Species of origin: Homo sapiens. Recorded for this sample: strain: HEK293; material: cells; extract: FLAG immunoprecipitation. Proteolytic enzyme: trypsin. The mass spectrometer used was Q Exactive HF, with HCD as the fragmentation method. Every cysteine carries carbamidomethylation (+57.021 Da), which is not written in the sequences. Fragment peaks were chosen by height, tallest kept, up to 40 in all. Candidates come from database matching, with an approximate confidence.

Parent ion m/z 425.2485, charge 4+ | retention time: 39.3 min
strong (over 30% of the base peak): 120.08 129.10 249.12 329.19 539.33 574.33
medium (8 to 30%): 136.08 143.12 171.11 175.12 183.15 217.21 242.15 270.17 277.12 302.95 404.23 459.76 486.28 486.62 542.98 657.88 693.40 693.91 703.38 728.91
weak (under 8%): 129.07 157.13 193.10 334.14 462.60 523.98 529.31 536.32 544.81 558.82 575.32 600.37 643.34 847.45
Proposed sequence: AGLAADKKEFKPLPGR (confidence 0.99)
Mods: none | Error: +1.4 ppm | Source protein: Cytoskeleton-associated protein 5 (CKAP5, Q14008) | Neutral mass: 1696.965 Da | Stretches of unproven order: K8-K11, P12-L13, P14-G15
Assigned peaks:
120.08 F immonium
129.07 b2
143.12 GL-28 internal
171.11 GL internal
175.12 y1
242.15 b3
249.12 EF-28 internal
270.17 y5(2+)
277.12 EF internal
329.19 y3
462.60 y12(3+)
486.28 y13(3+)
486.62 y13(3+) isotope
523.98 y14(3+)
536.32 y9(2+)
539.33 y5
542.98 y15(3+)
600.37 y10(2+)
657.88 y11(2+)
693.40 y12(2+)
728.91 y13(2+)